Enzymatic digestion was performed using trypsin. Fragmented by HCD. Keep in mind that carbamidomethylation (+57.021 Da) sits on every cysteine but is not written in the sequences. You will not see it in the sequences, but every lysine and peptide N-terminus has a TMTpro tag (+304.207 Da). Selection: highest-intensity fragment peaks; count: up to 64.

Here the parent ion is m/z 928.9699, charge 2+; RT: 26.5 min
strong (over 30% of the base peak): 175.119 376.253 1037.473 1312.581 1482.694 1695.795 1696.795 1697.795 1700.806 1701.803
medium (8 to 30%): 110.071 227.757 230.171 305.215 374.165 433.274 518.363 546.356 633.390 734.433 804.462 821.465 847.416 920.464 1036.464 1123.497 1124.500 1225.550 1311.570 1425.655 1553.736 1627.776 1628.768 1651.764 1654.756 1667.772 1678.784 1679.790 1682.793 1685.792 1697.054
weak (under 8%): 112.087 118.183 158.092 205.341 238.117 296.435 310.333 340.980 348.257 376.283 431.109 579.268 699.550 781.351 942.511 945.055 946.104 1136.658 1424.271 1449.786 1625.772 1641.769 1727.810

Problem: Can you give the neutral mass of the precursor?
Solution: The m/z less the proton mass (1.00728), all multiplied by 2, is 1855.925 Da.

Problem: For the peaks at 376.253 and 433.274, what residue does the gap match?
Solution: A residue mass of 57.021, that of glycine (G), matches the observed gap of 57.021.

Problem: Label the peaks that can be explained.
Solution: [(175.119, "y(1)"), (579.268, "y(5)"), (781.351, "y(7)"), (1036.464, "y(10)"), (1123.497, "y(11)"), (1311.570, "y(13)"), (376.253, "b(1)"), (433.274, "b(2)"), (546.356, "b(3)"), (633.390, "b(4)"), (734.433, "b(5)"), (821.465, "b(6)"), (1682.793, "b(15)"), (158.092, "y(1)-NH3"), (374.165, "y(3)-NH3"), (348.257, "a(1)"), (518.363, "a(3)"), (920.464, "p-NH3 2+"), (112.087, "Imm-R-NH3"), (305.215, "intact tag"), (1124.500, "y(11) 13C")]

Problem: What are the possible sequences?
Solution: AGLSTSPSAMASTSER (confident)

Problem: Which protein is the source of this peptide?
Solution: Probable E3 ubiquitin-protein ligase HERC1 (HERC1, Q15751), residues 3233 to 3248.

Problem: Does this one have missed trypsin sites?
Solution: None present.

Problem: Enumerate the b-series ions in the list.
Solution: b1, b2, b3, b4, b5, b6 and b15.